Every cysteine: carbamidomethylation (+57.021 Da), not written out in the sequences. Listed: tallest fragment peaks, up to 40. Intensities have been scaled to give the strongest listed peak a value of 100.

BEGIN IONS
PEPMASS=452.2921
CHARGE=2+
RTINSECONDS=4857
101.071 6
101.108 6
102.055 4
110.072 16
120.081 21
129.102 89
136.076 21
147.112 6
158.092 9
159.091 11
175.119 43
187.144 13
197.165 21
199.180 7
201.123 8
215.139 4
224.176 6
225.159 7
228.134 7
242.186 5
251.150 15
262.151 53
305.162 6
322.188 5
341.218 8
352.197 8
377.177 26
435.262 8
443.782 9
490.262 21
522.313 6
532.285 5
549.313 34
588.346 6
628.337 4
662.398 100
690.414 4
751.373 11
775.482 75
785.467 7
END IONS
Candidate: KLINLFR (high)
Error: -0.6 ppm
Matched intensity: 48%
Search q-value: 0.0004
Measured neutral mass: 902.570 Da
Order taken from the database: N4-L5
Annotation: a1 101.11; imm. F 120.08; y1-17 158.09; y1 175.12; b2-18 224.18; b2-17 225.16; int(IN) 228.13; b2 242.19; y2-17 305.16; y2 322.19; int(LIN) 341.22; prec-17^2 443.78; y4-17 532.29; y4 549.31; y5 662.40; y6 775.48

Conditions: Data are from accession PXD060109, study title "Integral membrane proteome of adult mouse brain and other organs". The sample analysed here came from Mus musculus. Experimental condition: genotype: wild type; material: kidney; extract: integral membrane fraction (carbonate-extracted); time: adult. The protein sample was treated with trypsin for digestion.